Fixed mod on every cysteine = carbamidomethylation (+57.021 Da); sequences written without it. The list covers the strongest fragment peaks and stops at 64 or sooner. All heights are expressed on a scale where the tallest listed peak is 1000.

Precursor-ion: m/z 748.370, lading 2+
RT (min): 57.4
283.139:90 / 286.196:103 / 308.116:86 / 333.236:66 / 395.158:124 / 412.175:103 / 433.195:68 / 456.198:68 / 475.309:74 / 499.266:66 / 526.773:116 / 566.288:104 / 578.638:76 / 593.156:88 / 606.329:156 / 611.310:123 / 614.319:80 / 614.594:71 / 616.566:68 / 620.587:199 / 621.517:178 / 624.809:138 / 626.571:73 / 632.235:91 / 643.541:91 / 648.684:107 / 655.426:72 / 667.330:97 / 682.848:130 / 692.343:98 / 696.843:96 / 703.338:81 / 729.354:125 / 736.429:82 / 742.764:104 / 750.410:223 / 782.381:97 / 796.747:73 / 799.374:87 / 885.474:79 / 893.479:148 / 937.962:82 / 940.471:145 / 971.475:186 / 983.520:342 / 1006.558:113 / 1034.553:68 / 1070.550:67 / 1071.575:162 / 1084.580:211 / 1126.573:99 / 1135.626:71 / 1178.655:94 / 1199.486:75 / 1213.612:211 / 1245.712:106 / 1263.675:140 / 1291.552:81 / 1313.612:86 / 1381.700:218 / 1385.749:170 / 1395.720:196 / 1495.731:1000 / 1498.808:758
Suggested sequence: NPAELFSEFEGKK, probability 90%
Modified residues: none | Calculated mass: 1494.7355 Da | Matched intensity: 26% | Bonds covered: 4 of 12 | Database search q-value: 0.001 | Observed mass: 1494.725 Da | Residues whose order the peaks leave open: P2-A3, F6-K13
Fragment matches:
971.475  y8
1084.580  y9
1213.612  y10
1381.700  y12
283.139  b3
412.175  b4
682.848  y12-NH3 2+
395.158  b4-NH3
1495.731  p

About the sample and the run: Digest: trypsin. Spectrometer: timsTOF Pro.